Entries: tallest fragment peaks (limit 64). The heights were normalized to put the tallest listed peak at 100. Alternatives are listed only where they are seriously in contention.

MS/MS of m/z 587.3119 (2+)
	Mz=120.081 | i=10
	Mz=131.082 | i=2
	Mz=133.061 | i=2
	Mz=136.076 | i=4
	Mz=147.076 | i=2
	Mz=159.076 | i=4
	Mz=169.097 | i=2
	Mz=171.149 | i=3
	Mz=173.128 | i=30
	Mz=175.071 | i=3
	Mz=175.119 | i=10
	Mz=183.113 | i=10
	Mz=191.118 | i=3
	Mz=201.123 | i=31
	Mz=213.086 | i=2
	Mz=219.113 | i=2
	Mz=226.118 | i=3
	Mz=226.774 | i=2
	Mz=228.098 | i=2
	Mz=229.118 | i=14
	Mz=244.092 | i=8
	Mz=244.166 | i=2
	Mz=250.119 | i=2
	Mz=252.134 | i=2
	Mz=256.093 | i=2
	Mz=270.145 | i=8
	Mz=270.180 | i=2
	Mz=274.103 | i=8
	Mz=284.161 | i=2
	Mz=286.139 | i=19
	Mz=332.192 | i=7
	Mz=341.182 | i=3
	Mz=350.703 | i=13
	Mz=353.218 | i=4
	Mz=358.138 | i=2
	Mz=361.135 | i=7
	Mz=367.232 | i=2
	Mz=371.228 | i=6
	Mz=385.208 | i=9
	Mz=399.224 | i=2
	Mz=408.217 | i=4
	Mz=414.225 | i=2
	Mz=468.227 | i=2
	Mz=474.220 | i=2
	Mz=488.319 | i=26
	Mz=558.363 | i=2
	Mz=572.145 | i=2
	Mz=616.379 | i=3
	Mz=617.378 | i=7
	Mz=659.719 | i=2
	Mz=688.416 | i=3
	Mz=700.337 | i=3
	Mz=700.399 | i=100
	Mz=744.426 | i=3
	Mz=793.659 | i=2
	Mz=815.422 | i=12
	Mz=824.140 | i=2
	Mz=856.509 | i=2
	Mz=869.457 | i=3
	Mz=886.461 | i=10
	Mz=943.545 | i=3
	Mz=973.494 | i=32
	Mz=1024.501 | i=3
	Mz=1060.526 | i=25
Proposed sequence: ISSADPDSLLR [99%]
PTMs: none
Molecular formula: C49H84N14O19
Monoisotopic mass: 1172.6037 Da
Measured neutral mass: 1172.609 Da
Assignments:
- 131.082: SA-CO internal
- 147.076: SS-CO internal
- 159.076: SA internal
- 173.128: a2
- 175.071: SS internal
- 175.119: y1
- 183.113: b2-H2O
- 201.123: b2
- 213.086: DP internal
- 256.093: SAD-H2O internal
- 270.145: b3-H2O
- 274.103: SAD internal
- 341.182: b4-H2O
- 350.703: y6^2
- 361.135: SSAD internal
- 408.217: y7^2
- 474.220: b5
- 488.319: y4
- 700.399: y6
- 815.422: y7
- 886.461: y8
- 973.494: y9
- 1060.526: y10

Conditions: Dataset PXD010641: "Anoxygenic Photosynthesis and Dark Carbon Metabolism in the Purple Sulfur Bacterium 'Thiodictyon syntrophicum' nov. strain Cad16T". The sample under study is from Candidatus Thiodictyon syntrophicum str. Cad16. Sample conditions: strain: Cad16T; genome: GCA_002813775.1; material: cells from in situ dialysis bag culture; medium: autotrophic Pfennig's medium II; setting: Lake Cadagno chemocline, in situ. Proteins were cut into peptides with trypsin. MS2 spectra: HCD, acquired on Q Exactive.